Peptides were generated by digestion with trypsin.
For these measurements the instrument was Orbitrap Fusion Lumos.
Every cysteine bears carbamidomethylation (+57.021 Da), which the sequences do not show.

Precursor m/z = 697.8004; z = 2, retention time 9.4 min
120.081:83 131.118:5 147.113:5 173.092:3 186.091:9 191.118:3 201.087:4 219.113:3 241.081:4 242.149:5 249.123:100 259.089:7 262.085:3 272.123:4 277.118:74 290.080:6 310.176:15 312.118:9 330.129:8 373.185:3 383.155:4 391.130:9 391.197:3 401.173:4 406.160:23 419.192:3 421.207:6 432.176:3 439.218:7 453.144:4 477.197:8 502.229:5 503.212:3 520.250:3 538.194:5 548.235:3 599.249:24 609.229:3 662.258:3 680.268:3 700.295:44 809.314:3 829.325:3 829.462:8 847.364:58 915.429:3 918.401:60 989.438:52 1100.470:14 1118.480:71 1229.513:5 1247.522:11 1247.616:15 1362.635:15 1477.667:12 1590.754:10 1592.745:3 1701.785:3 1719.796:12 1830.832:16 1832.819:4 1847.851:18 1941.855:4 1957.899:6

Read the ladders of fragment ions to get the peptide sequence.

The 2+ precursor at m/z 697.8004 corresponds to a neutral mass of 1393.586 Da.

The y ladder begins at 19.018 (water plus a proton) and is read from the C-terminus:
y1 147.113: +128.095 = K
y2 310.176: +163.063 = Y
y3 439.218: +129.042 = E
y4 599.249: +160.031 = C(+57.02)
y5 700.295: +101.046 = T
y6 847.364: +147.069 = F
y7 918.401: +71.037 = A
y8 989.438: +71.037 = A
y9 1118.480: +129.042 = E
y10 1247.522: +129.042 = E
Last y ion to whole peptide (MH+): 147.07 = F

For the b series, read from the N-terminus and start from a proton (1.007):
b2 277.118: +276.111 = perhaps E + F (order unknown)
b3 406.160: +129.042 = E
b4 477.197: +71.037 = A
b5 548.235: +71.038 = A

The peptide matched here is FEEAAFTCEYK; its mass is calculated as 1393.586 Da.

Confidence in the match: almost certain
Assignments: [(120.08, "Imm-F"), (147.11, "y1"), (173.09, "internal EA-CO"), (191.12, "internal AF-CO"), (201.09, "internal EA"), (219.11, "internal AF"), (249.12, "a2"), (262.09, "internal TC"), (272.12, "internal EAA"), (277.12, "b2"), (290.08, "internal CE"), (310.18, "y2"), (312.12, "internal EEA-H2O"), (330.13, "internal EEA"), (391.13, "internal TCE"), (391.20, "internal AAFT"), (406.16, "b3"), (419.19, "internal EAAF"), (421.21, "y3-H2O"), (439.22, "y3"), (453.14, "internal CEY"), (477.20, "b4"), (538.19, "internal FTCE"), (548.24, "b5"), (599.25, "y4"), (700.30, "y5"), (847.36, "y6"), (918.40, "y7"), (989.44, "y8"), (1100.47, "y9-H2O"), (1118.48, "y9"), (1229.51, "y10-H2O"), (1247.52, "y10")]